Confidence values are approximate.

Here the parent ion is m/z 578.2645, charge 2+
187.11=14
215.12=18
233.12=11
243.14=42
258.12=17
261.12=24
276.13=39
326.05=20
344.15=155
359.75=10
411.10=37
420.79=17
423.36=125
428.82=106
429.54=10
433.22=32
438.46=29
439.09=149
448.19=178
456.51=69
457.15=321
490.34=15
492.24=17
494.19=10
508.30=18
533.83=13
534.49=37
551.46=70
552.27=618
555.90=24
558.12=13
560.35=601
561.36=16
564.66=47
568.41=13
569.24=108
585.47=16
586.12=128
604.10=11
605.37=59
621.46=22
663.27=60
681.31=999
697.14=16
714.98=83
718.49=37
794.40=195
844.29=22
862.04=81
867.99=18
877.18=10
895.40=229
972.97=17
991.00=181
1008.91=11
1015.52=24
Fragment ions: 276.13 is y2 +EK; 423.36 is y3 +F; 552.27 is y4 +E; 681.31 is y5 +E; 794.40 is y6 +L; 895.40 is y7 +T; 448.19 is y7^2; 261.12 is b2 +EM; 663.27 is y5-H2O; 243.14 is b2-H2O; 344.15 is b3-H2O; 457.15 is b4-H2O; 586.12 is b5-H2O; 569.24 is prec-H2O^2
Best candidate: EMTLEEFEK, confident
Mods: none
Molecular formula: C50H78N10O19S
Precursor mass error: -1.8 ppm
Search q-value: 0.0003
Measured neutral mass: 1154.514 Da

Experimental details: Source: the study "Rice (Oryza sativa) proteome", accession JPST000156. The material is from Oryza sativa. Experimental condition: material: undifferentiated cultured cells; extract: tryptic digest; fraction: IEF fraction 1. Peptides were produced with trypsin as the protease. Mass spectrometer used: LTQ Orbitrap. Low-resolution MS/MS; allow 0.5 m/z on fragment masses.